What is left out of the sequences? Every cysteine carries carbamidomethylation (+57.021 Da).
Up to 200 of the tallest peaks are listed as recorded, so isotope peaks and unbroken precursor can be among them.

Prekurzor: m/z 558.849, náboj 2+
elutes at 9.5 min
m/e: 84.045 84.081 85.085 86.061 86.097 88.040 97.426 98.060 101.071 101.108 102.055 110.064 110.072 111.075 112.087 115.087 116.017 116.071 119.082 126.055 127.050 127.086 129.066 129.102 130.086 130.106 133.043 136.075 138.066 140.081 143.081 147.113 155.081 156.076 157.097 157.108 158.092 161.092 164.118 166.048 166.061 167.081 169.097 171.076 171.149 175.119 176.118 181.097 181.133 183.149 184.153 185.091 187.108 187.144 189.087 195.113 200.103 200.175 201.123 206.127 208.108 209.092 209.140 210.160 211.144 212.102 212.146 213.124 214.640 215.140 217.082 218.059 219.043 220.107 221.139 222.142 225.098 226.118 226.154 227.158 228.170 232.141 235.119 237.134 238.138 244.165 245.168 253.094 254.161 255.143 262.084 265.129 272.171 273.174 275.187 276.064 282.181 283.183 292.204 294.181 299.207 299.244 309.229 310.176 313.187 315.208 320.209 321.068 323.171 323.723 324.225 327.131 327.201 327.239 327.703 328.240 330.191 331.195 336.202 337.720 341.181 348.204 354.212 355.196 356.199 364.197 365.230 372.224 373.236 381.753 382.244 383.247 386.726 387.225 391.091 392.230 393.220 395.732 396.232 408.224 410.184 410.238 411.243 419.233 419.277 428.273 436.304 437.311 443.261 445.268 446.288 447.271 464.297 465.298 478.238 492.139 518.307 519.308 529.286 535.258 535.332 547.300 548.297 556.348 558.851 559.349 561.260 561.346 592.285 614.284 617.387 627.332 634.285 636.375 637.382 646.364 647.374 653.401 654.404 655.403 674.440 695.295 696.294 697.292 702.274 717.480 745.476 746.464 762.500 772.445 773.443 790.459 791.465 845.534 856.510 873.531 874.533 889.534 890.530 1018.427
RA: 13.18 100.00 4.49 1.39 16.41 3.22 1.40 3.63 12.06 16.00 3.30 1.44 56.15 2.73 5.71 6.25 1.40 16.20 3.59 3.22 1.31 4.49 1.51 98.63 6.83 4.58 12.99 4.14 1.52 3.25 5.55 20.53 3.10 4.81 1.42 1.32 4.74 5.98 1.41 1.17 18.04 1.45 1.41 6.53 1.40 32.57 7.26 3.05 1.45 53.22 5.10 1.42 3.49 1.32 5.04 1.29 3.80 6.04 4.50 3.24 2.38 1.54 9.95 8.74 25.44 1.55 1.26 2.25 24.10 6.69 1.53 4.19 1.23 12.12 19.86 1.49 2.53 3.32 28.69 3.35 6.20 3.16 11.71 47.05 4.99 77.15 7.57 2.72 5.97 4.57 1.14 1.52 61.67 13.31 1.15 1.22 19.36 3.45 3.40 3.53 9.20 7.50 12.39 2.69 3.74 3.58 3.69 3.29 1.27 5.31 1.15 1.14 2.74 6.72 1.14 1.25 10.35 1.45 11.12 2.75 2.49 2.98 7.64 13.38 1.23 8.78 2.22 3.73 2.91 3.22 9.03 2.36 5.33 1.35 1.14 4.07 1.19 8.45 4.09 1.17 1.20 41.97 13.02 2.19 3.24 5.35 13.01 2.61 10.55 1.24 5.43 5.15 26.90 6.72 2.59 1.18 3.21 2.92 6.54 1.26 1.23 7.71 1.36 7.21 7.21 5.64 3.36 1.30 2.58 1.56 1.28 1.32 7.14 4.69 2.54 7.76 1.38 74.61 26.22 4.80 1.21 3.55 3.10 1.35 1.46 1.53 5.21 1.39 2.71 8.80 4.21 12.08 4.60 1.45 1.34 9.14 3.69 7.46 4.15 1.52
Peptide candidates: {"KVVHPLAQPK": "99%"}
Modified residues: none
Formula: C52H89N15O12
Calculated mass: 1115.6815 Da
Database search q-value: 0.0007
Protein match: Pro-epidermal growth factor (EGF, P01133)
Precursor neutral mass: 1115.683 Da
Termini: one end was not made by the enzyme
Order not fixed by the main ion series: K1-V2
Explained peaks:
immonium Q-17: 84.045
immonium K-17: 84.081
immonium K-17 iso1: 85.085
immonium L/I: 86.097
immonium Q: 101.071
a1: 101.108
immonium H: 110.072
immonium H iso1: 111.075
y1-18: 129.102
y1-17: 130.086
y1-18 iso1: 130.106
y1: 147.113
a2: 200.175
b2-18: 210.160
b2-17: 211.144
b2-17 iso1: 212.146
y2-18: 226.154
y2-18 iso1: 227.158
b2: 228.170
y2: 244.165
y2 iso1: 245.168
b5-18^2+: 272.171
int. PLA: 282.181
int. PLA iso1: 283.183
a3: 299.244
b3-18: 309.229
int. LAQ: 313.187
y6^2+: 327.201
b3: 327.239
y6^2+ iso1: 327.703
b3 iso1: 328.240
int. VVH: 336.202
b6^2+: 337.720
int. HPL: 348.204
y3-18: 354.212
y3-17: 355.196
y3-17 iso1: 356.199
y3: 372.224
b7^2+: 373.236
y7^2+: 395.732
y7^2+ iso1: 396.232
int. PLAQ: 410.238
int. PLAQ iso1: 411.243
a4: 436.304
a4 iso1: 437.311
y4: 443.261
y8^2+: 445.268
b4-18: 446.288
b4-17: 447.271
b4: 464.297
b4 iso1: 465.298
y5: 556.348
parent^2+: 558.851
parent^2+ iso1: 559.349
b5: 561.346
y6-17: 636.375
y6-17 iso1: 637.382
y6: 653.401
y6 iso1: 654.404
y6 iso2: 655.403
b6: 674.440
a7: 717.480
b7: 745.476
y7: 790.459
y7 iso1: 791.465
a8: 845.534
b8-17: 856.510
b8: 873.531
b8 iso1: 874.533
y8: 889.534
y8 iso1: 890.530

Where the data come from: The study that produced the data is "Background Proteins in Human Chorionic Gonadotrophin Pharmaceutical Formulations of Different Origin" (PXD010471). Source species: Homo sapiens. Digestion was done with trypsin. Mass spectrometer: Q Exactive. Fragmentation method: HCD.